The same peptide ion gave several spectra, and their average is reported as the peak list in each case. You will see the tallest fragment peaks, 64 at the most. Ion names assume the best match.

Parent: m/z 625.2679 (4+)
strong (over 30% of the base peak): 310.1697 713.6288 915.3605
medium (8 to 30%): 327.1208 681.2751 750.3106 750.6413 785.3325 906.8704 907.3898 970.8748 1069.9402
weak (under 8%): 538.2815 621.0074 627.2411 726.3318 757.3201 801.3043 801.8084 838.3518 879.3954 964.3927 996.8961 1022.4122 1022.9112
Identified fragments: 310.1697 y2; 538.2815 y4; 879.3954 y7; 838.3518 y12 2+; 906.8704 y13 2+; 964.3927 y14 2+; 681.2751 y15 3+; 1069.9402 y16 2+; 713.6288 y16 3+; 785.3325 y18 3+; 801.3043 b13-H2O 2+; 801.8084 b13-NH3 2+; 621.0074 prec-NH3 4+; 327.1208 internal-PND; 627.2411 internal-PNDHY
ID: GSSQPNDHYC[Carbamidomethyl]WMRPEDIDYK (90%)
PTMs: carbamidomethylation on C10; Monoisotopic mass: 2497.0427 Da; Bonds covered: 9 of 19; Order taken from the database: G1-S2, S3-Q4, Y9-R13, P14-D16, I17-D18, Y19-K20

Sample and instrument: The sample was obtained from Zea mays. Fragmentation was done with CID.